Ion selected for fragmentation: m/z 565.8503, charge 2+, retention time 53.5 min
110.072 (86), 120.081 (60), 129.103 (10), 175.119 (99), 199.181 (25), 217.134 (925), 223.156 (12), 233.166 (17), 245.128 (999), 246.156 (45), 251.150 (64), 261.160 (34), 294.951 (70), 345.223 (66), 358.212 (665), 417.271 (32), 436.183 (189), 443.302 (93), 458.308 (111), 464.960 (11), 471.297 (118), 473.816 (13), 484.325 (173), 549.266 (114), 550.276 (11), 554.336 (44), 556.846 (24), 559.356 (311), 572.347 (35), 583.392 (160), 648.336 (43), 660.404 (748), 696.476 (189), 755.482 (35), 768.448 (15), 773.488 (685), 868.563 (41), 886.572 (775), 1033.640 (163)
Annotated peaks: y1 = 175.119 | y2 = 246.156 | y3 = 345.223 | y4 = 458.308 | y5 = 559.356 | y6 = 660.404 | y7 = 773.488 | y8 = 886.572 | y9 = 1033.640 | b2 = 245.128 | b3 = 358.212 | b4 = 471.297 | b5 = 572.347 | y7-H2O = 755.482 | y8-H2O = 868.563 | b5-H2O = 554.336 | a2 = 217.134 | a4 = 443.302 | p-H2O^2+ = 556.846 | int. FL-CO = 233.166 | int. FL = 261.160 | immonium F = 120.081
Ranking:
1. PFLLTTIVAR (very high)
Modified residues: none
Elemental formula: C54H91N13O13
Calculated mass: 1129.6859 Da
Precursor error: +0.1 ppm
Matched intensity: 83%
Bond coverage: 9 of 9
Protein: Protocadherin-12 (PCDH12, Q9NPG4)
Organism: Homo sapiens
Neutral mass: 1129.686 Da
Order taken from the database: none

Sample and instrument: Taxonomy: Homo sapiens. The protein sample was treated with trypsin for digestion. Fragment ions were generated by HCD.